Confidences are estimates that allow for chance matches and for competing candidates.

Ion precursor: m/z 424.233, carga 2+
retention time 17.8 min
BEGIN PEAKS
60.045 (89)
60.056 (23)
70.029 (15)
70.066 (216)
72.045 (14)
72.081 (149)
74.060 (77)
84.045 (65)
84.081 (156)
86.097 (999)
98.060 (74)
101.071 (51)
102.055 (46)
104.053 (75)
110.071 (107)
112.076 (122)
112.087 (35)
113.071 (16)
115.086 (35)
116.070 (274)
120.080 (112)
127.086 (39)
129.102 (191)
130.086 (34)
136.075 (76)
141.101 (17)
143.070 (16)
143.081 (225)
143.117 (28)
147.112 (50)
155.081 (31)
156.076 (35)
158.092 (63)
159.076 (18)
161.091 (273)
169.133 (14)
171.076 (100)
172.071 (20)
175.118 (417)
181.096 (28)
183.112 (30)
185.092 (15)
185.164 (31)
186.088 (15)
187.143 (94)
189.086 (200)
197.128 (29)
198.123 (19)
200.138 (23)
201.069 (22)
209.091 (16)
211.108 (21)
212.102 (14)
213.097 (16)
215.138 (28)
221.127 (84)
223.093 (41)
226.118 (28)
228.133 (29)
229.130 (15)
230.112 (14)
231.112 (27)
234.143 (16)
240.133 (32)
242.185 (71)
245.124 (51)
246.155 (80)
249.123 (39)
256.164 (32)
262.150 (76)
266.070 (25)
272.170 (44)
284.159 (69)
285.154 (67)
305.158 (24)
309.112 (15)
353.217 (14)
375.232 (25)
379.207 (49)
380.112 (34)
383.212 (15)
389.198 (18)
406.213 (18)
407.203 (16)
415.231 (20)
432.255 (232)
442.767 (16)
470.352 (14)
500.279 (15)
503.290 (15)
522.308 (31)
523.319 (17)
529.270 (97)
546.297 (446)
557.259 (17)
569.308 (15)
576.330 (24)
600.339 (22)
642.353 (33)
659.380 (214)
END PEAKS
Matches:
  STLNGLSR - 0.99
PTMs: none
Formula: C34H62N12O13
Explained intensity: 52%
Bonds covered: 6 of 7
Protein: ATP synthase subunit delta (atpH, A0A0K2G789)
Location: 47-54
Organism: Nitrospira moscoviensis
Stretches of unproven order: S1-T2
Assigned peaks:
60.05,a1
74.06,immonium T
86.10,immonium L/I
112.09,immonium R-NH3
158.09,y1-NH3
161.09,a2
171.08,b2-H2O
172.07,internal NG
175.12,y1
187.14,internal TL-CO
189.09,b2
197.13,internal TL-H2O
200.14,internal LN-CO
215.14,internal TL
228.13,internal LN
245.12,y2-NH3
262.15,y2
284.16,b3-H2O
285.15,internal LNG
375.23,y3
415.23,precursor-H2O²⁺
432.26,y4
529.27,y5-NH3
546.30,y5
642.35,y6-NH3
659.38,y6

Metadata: The biological material was derived from Nitrospira moscoviensis. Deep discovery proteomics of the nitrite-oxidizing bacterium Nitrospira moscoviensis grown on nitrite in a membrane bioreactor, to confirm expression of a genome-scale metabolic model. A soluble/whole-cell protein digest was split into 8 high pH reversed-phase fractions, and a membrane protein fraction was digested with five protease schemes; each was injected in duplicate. Sample details: run type: fraction series; strain: M-1; genome: NZ_CP011801.1; material: cells; medium: NOB mineral salts medium with nitrite; setting: membrane bioreactor, steady state; extract: soluble protein fraction, high pH reversed-phase fractionated; fraction: high pH fraction 3. Proteolysis: trypsin. For these measurements the instrument was Q Exactive.